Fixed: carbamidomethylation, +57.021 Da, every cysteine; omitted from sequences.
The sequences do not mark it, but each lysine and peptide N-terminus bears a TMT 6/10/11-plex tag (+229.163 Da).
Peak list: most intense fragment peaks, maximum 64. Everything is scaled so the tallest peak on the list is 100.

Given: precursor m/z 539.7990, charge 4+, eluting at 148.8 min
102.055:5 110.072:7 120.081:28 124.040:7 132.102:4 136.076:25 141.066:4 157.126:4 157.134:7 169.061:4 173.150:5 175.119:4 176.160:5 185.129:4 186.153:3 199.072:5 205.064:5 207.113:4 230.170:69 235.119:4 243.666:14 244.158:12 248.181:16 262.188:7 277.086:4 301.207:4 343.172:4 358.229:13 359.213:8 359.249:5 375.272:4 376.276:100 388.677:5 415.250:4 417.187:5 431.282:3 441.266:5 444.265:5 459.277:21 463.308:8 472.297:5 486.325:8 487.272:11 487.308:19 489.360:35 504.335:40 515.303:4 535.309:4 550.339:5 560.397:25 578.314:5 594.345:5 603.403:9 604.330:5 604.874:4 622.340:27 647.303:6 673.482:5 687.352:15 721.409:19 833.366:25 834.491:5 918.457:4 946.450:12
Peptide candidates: {"QTYVLTGM(ox)EGDLVQK": 0.99}
Share of listed intensity explained: 54%
Bonds covered: 8 of 14
Precursor neutral mass: 2155.167 Da
Order taken from the database: T6-L12
Fragment assignments: imm E (102.055), imm Y (136.076), internal-GM(ox) (205.064), tag ion (230.170), y2-NH3++ (244.158), internal-M(ox)E (277.086), b1 (358.229), y1-NH3 (359.249), y1 (376.276), a2 (431.282), b2-H2O (441.266), b2 (459.277), y2-H2O (486.325), y2-NH3 (487.308), y2 (504.335), a3 (594.345), y3 (603.403), b3-H2O (604.330), b3 (622.340), b4 (721.409), b5 (834.491)

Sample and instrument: organism=Emiliania huxleyi. The digestion used trypsin. The fragmentation method was HCD, and the measurements were made on Q Exactive HF.